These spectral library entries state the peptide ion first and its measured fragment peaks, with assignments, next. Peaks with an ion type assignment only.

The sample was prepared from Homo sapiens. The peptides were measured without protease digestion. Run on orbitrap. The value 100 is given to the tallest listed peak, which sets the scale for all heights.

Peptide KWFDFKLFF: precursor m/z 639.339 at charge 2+
120.081	100	immonium F
159.092	28	immonium W
166.086	11	y1
298.155	12	b2-NH3
313.155	11	y2
315.182	7	b2
389.255	6	int FKL
391.198	4	int DFK
410.171	6	int FDF
449.182	13	int WFD
462.250	5	b3
504.283	6	int DFKL
538.266	4	int FDFK
554.335	5	y4
577.277	6	b4
696.350	4	a5
724.346	10	b5
798.417	5	y6-H2O
852.443	6	b6
947.514	6	b7-H2O
Chance of being right: 99%